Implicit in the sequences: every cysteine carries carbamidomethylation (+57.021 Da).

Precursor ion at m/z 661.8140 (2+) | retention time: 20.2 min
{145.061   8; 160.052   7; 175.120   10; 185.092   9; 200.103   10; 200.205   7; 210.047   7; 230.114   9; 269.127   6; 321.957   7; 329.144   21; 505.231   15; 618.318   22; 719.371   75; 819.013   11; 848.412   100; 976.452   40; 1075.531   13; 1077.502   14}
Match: SGTTQETLSNER - 0.99
Theoretical neutral mass: 1321.6110 Da
Precursor mass error: +1.9 ppm
Bond coverage: 8 of 11
Order not fixed by the main ion series: S1-G2, S9-E11
Interpreted peaks: 175.120 [y1+], 505.231 [y4+], 618.318 [y5+], 719.371 [y6+], 848.412 [y7+], 976.452 [y8+], 1077.502 [y9+], 145.061 [b2+], 329.144 [b4-H2O+], 230.114 [internal-TQ]

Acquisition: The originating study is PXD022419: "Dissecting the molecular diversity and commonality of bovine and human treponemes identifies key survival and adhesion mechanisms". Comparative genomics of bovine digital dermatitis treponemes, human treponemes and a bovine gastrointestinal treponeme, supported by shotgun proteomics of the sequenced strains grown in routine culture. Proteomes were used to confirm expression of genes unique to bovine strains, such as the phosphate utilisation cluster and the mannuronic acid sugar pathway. Conditions of this sample: organism: Treponema pedis; material: cell pellet. Proteolysis: trypsin. Which instrument? Q Exactive.